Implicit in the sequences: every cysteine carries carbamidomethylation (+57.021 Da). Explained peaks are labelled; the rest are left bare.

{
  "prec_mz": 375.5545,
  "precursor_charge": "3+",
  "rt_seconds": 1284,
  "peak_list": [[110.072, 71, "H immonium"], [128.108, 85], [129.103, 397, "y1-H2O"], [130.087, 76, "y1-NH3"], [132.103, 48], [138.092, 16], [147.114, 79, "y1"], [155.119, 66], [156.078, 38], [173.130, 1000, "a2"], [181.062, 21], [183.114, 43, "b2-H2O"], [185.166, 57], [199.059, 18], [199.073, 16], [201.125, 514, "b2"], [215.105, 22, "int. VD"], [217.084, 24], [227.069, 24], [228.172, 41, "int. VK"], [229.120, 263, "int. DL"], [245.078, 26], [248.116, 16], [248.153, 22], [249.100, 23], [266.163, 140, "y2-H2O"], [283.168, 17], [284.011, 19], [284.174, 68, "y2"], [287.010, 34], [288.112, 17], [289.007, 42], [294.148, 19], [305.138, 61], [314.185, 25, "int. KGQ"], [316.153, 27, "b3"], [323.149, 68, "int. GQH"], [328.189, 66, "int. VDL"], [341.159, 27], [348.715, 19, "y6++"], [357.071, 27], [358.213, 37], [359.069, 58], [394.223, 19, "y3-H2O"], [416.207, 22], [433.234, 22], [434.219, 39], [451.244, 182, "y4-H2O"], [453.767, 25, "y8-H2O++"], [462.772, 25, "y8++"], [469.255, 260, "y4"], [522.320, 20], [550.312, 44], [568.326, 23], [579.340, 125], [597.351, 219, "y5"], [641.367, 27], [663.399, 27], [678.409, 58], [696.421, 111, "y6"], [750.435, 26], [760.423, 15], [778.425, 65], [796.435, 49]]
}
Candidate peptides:
1. TVDLVKGQHK, 0.99
Molecular formula: C49H85N15O15 | Monoisotopic mass: 1123.6350 Da | Error: +6.0 ppm | Cleavages seen: 7 of 9

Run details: Species of origin: Homo sapiens. Proteins were cut into peptides with trypsin. The method of fragmentation was HCD.